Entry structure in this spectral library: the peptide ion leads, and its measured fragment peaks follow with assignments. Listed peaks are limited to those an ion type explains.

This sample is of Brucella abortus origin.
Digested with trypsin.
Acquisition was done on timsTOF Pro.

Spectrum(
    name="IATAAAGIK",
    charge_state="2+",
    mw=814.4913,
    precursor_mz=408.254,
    data={260.196: (5, "y(2)"), 317.219: (28, "y(3)"), 388.259: (36, "y(4)"), 459.291: (23, "y(5)"), 530.333: (26, "y(6)"), 538.298: (20, "b(7)-18"), 631.380: (100, "y(7)"), 684.405: (14, "y(8)-18"), 702.414: (41, "y(8)")}
)
ID confidence: 99%

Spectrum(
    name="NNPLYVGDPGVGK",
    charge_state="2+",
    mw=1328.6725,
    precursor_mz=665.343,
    data={326.149: (14, "b(3)"), 374.207: (18, "internal PLY"), 457.276: (100, "y(5)"), 473.276: (10, "internal PLYV"), 551.301: (28, "y(11)^2+"), 602.291: (20, "b(5)"), 629.327: (37, "y(7)"), 728.392: (45, "y(8)"), 891.459: (60, "y(9)"), 1004.549: (14, "y(10)"), 1101.604: (16, "y(11)")}
)
ID confidence: 99%

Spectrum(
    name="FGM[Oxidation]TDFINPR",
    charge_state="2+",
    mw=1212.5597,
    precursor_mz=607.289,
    data={369.190: (12, "y(3)-17"), 381.204: (15, "y(6)^2+"), 386.218: (62, "y(3)"), 435.173: (10, "b(4)-18"), 496.740: (17, "y(8)-17^2+"), 499.305: (16, "y(4)"), 505.246: (21, "y(8)^2+"), 646.372: (62, "y(5)"), 761.392: (100, "y(6)"), 862.438: (76, "y(7)"), 1066.498: (23, "y(9)")}
)
ID confidence: 99%

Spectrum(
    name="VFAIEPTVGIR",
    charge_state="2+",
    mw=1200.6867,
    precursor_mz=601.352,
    data={219.146: (5, "a(2)"), 247.147: (16, "b(2)"), 314.170: (3, "internal AIE"), 318.183: (20, "b(3)"), 345.220: (4, "y(3)"), 431.267: (4, "b(4)"), 469.283: (4, "y(9)-18^2+"), 560.314: (4, "b(5)"), 642.397: (100, "y(6)"), 771.436: (50, "y(7)"), 884.520: (44, "y(8)"), 955.560: (53, "y(9)")}
)
ID confidence: 99%